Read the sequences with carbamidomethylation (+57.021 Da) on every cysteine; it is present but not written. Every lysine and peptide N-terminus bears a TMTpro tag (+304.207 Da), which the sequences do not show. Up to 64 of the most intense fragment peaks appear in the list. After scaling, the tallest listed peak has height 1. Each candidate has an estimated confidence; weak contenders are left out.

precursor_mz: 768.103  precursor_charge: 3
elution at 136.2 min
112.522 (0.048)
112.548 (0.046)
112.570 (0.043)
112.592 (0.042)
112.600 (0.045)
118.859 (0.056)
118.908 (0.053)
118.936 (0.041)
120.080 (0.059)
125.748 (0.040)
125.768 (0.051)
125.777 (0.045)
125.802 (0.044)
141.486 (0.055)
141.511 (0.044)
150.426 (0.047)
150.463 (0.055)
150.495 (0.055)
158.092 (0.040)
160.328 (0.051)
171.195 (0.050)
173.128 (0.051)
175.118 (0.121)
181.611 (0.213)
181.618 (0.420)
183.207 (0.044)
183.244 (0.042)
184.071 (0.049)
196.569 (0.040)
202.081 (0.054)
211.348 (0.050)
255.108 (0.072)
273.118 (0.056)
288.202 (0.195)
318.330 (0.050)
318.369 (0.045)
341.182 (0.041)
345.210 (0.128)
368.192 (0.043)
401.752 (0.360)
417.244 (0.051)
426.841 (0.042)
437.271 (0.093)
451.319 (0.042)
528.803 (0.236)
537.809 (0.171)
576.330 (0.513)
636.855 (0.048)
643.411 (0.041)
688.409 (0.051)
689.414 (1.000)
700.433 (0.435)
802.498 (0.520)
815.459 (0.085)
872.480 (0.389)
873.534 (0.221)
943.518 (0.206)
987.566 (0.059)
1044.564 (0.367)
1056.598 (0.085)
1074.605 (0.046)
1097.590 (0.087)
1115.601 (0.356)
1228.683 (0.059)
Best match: AAELIANSLATAGDGLIELR
Probability: 0.99
Mods: only the fixed ones; Elemental formula: C94[13C]7H173N25[15N]2O33; Backbone bonds with an ion: 15 of 19; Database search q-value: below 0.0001; Source protein: Prohibitin 1 (PHB1, P35232); Residues: 220-239; Species: Homo sapiens; Neutral mass: 2301.287 Da; Order not fixed by the main ion series: A1-E3, N7-S8
Identified fragments:
112.522 (0.048) (n/a)
112.548 (0.046) (n/a)
112.570 (0.043) (n/a)
112.592 (0.042) (n/a)
112.600 (0.045) (n/a)
118.859 (0.056) (n/a)
118.908 (0.053) (n/a)
118.936 (0.041) (n/a)
120.080 (0.059) (n/a)
125.748 (0.040) (n/a)
125.768 (0.051) (n/a)
125.777 (0.045) (n/a)
125.802 (0.044) (n/a)
141.486 (0.055) (n/a)
141.511 (0.044) (n/a)
150.426 (0.047) (n/a)
150.463 (0.055) (n/a)
150.495 (0.055) (n/a)
158.092 (0.040) (y1-NH3+)
160.328 (0.051) (n/a)
171.195 (0.050) (n/a)
173.128 (0.051) (n/a)
175.118 (0.121) (y1+)
181.611 (0.213) (n/a)
181.618 (0.420) (n/a)
183.207 (0.044) (n/a)
183.244 (0.042) (n/a)
184.071 (0.049) (int(NS-H2O))
196.569 (0.040) (n/a)
202.081 (0.054) (int(NS))
211.348 (0.050) (n/a)
255.108 (0.072) (int(ANS-H2O))
273.118 (0.056) (int(ANS))
288.202 (0.195) (y2+)
318.330 (0.050) (n/a)
318.369 (0.045) (n/a)
341.182 (0.041) (n/a)
345.210 (0.128) (n/a)
368.192 (0.043) (n/a)
401.752 (0.360) (n/a)
417.244 (0.051) (y3+)
426.841 (0.042) (n/a)
437.271 (0.093) (n/a)
451.319 (0.042) (n/a)
528.803 (0.236) (n/a)
537.809 (0.171) (n/a)
576.330 (0.513) (b3+)
636.855 (0.048) (n/a)
643.411 (0.041) (y5+)
688.409 (0.051) (n/a)
689.414 (1.000) (b4+)
700.433 (0.435) (y6+)
802.498 (0.520) (b5+)
815.459 (0.085) (y7+)
872.480 (0.389) (y8+)
873.534 (0.221) (b6+)
943.518 (0.206) (y9+)
987.566 (0.059) (n/a)
1044.564 (0.367) (y10+)
1056.598 (0.085) (b8-H2O+)
1074.605 (0.046) (b8+)
1097.590 (0.087) (y11-H2O+)
1115.601 (0.356) (y11+)
1228.683 (0.059) (y12+)

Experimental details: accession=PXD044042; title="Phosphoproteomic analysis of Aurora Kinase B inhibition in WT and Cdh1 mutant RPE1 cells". The material is from Homo sapiens. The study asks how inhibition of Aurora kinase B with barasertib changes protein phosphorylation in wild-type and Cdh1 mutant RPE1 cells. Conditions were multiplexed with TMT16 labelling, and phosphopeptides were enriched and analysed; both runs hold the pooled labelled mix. Recorded for this sample: strain: RPE1; material: cells; tmt mix: wild type and Cdh1 mutant, barasertib and untreated. Peptides were generated by digestion with trypsin. Instrument: Orbitrap Eclipse (fragmentation by HCD).